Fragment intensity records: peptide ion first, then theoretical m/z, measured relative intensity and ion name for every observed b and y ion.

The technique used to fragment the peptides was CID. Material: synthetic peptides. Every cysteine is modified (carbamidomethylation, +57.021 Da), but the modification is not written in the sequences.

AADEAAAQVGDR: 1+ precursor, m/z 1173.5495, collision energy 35
529.225		1 (b6)
600.262		4 (b7)
645.331		4 (y6)
716.369		2 (y7)
728.321		4 (b8)
787.406		29 (y8)
827.389		4 (b9)
916.448		100 (y9)
999.438		3 (b11)
1031.475		10 (y10)

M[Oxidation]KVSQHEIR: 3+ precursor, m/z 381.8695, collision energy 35
175.119		7 (y1)
276.138		10 (b2)
277.656		41 (y4++)
288.203		32 (y2)
295.652		2 (b5++)
341.685		7 (y5++)
364.181		34 (b6++)
375.206		54 (b3)
385.201		7 (y6++)
417.246		37 (y3)
428.703		27 (b7++)
434.735		100 (y7++)
462.238		5 (b4)
485.245		5 (b8++)
498.783		12 (y8++)
554.305		22 (y4)
590.297		7 (b5)
769.395		2 (y6)

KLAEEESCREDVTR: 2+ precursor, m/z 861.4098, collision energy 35
276.167		2 (y2)
313.223		1 (b3)
375.235		54 (y3)
442.266		3 (b4)
490.262		17 (y4)
511.738		5 (y8++)
571.309		4 (b5)
576.259		7 (y9++)
619.305		10 (y5)
640.780		29 (y10++)
674.296		8 (b11++)
700.351		5 (b6)
705.302		7 (y11++)
723.830		4 (b12++)
740.820		19 (y12++)
774.354		7 (b13++)
775.406		2 (y6)
787.383		4 (b7)
797.362		22 (y13++)
935.436		2 (y7)
947.414		3 (b8)
1022.468		15 (y8)
1103.515		7 (b9)
1151.511		8 (y9)
1232.558		15 (b10)
1280.554		5 (y10)
1347.584		100 (b11)
1446.653		6 (b12)
1480.633		1 (y12)
1547.701		7 (b13)

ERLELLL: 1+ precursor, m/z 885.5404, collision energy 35
286.151		8 (b2)
399.235		8 (b3)
528.278		37 (b4)
641.362		24 (b5)
754.446		70 (b6)
756.498		100 (y6)

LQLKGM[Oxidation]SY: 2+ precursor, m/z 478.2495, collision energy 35
182.081		7 (y1)
242.150		47 (b2)
269.113		9 (y2)
355.234		10 (b3)
387.713		9 (b7++)
421.707		7 (y7++)
601.265		18 (y5)
687.386		12 (b6)
714.349		100 (y6)
774.418		10 (b7)
842.408		4 (y7)

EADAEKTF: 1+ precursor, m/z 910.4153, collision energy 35
316.114		10 (b3)
387.151		9 (b4)
395.229		29 (y3)
516.194		48 (b5)
524.271		10 (y4)
595.309		21 (y5)
644.289		34 (b6)
710.336		14 (y6)
745.336		100 (b7)
781.373		9 (y7)

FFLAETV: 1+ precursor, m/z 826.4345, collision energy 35
295.144		7 (b2)
348.177		10 (y3)
408.228		17 (b3)
419.214		5 (y4)
479.265		21 (b4)
532.298		21 (y5)
608.308		100 (b5)
679.366		51 (y6)
709.356		94 (b6)

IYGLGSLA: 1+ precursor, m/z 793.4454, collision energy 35
277.155		3 (b2)
334.176		9 (b3)
347.193		1 (y4)
447.260		8 (b4)
460.277		13 (y5)
504.282		8 (b5)
517.298		31 (y6)
591.314		19 (b6)
680.361		6 (y7)
704.398		100 (b7)